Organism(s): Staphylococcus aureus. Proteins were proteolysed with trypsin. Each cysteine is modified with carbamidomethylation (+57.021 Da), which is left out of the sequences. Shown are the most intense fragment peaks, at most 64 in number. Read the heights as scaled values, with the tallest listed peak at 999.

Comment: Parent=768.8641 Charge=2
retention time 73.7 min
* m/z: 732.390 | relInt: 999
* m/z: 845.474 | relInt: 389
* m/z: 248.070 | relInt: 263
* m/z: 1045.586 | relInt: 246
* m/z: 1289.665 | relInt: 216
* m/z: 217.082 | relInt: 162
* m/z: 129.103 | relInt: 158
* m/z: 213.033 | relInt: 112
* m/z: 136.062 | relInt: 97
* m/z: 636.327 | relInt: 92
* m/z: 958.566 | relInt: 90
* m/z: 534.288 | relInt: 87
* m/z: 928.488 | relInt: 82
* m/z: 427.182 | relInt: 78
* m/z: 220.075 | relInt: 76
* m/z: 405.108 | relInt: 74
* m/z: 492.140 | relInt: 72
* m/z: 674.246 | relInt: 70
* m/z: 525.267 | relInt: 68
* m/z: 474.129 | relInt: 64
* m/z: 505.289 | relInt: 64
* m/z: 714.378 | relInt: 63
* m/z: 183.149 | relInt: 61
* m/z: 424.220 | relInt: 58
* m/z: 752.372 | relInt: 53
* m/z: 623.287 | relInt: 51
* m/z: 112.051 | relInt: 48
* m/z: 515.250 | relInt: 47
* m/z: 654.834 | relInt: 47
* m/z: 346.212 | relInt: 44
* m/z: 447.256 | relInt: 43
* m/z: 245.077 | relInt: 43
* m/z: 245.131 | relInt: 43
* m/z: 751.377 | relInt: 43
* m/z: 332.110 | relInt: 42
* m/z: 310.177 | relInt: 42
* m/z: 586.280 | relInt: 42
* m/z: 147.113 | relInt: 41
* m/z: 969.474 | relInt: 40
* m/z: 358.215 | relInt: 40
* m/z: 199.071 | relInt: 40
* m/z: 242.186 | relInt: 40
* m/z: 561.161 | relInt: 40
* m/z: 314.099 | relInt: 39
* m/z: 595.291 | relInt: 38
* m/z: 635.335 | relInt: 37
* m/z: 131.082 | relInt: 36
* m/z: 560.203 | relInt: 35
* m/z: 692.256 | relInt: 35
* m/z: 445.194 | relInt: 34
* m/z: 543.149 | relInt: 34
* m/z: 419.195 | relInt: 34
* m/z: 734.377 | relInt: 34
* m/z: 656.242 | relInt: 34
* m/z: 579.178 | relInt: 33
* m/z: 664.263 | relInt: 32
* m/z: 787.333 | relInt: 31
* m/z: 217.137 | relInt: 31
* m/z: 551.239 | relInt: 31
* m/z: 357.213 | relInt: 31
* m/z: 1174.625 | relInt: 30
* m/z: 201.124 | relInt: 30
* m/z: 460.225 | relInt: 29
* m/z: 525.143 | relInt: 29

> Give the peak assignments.
732.390 -> y8, 845.474 -> y9, 248.070 -> b2, 1045.586 -> y11, 1289.665 -> y13, 217.082 -> ES internal, 129.103 -> y1-H2O, 636.327 -> y13-H2O++, 958.566 -> y10, 534.288 -> y6, 220.075 -> a2, 405.108 -> CN[+0.9840]E internal, 492.140 -> b4, 674.246 -> b6-H2O, 474.129 -> b4-H2O, 714.378 -> y8-H2O, 515.250 -> PTSTGA internal, 346.212 -> y4, 447.256 -> y5, 245.077 -> N[+0.9840]E internal, 332.110 -> N[+0.9840]ES internal, 147.113 -> y1, 199.071 -> ES-H2O internal, 561.161 -> b5-H2O, 314.099 -> N[+0.9840]ES-H2O internal, 635.335 -> y7, 692.256 -> b6, 445.194 -> N[+0.9840]ESI internal, 579.178 -> b5, 664.263 -> a6, 787.333 -> b7-H2O, 1174.625 -> y12, 201.124 -> y2-NH3

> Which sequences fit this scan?
SCN[+0.9840]ESIIPTSTGAAK (confidence 99%)

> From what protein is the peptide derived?
Glyceraldehyde-3-phosphate dehydrogenase 2 (gapA2, P64180), residues 201 to 215.

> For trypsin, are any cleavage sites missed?
There are none.